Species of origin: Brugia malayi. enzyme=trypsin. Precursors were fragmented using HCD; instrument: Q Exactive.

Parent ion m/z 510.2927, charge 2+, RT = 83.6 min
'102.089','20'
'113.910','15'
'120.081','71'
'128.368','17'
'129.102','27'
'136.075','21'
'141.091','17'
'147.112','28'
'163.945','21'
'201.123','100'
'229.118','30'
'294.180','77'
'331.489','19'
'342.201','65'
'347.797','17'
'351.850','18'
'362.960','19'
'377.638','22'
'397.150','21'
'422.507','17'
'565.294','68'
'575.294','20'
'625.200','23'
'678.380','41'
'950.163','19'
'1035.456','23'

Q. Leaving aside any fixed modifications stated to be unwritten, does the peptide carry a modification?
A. No, there is none to report.

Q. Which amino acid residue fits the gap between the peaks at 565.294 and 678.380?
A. Gap: 113.086 | Match: leucine or isoleucine (L/I) | Residue mass: 113.084

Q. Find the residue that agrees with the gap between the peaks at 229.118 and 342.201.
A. The spacing of 113.083 matches leucine or isoleucine (L/I), whose residue mass is 113.084.

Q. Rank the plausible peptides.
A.
#1 LDILAAEFK 0.99

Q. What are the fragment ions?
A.
ion	m/z
immonium F	120.081
y1-H2O	129.102
y1	147.112
a2	201.123
b2	229.118
y2	294.180
b3	342.201
y5	565.294
y6	678.380

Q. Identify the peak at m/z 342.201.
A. At m/z 342.201: b3, corresponding to the first 3 residues (LDI), charge 1+.

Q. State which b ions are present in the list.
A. b2 and b3.

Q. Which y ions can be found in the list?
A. y1, y2, y5 and y6.

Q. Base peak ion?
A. At m/z 201.123: a2, corresponding to the first 2 residues (LD), charge 1+, minus CO.